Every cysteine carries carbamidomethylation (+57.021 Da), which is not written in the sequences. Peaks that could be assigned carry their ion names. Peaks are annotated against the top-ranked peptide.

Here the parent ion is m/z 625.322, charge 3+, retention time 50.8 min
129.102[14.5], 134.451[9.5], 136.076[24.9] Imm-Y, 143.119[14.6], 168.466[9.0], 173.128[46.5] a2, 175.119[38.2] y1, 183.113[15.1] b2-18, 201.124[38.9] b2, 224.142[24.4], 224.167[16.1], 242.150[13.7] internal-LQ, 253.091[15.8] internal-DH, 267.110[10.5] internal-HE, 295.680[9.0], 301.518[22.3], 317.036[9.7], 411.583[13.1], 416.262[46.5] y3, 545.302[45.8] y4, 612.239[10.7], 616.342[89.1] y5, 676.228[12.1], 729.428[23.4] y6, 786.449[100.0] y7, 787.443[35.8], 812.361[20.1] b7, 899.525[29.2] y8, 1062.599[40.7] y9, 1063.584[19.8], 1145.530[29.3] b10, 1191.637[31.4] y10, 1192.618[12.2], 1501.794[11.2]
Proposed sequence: VTVMDHEYLGLAELQR (0.99)
PTMs: none | Share of listed intensity explained: 73% | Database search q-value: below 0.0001 | Measured neutral mass: 1872.944 Da | Order taken from the database: V1-T2, V3-H6, L14-Q15

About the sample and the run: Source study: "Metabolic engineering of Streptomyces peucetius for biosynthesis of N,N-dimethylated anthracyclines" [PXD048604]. The sample under study is from Streptomyces peucetius subsp. caesius. The digesting enzyme was trypsin. Setup: Q Exactive HF, HCD.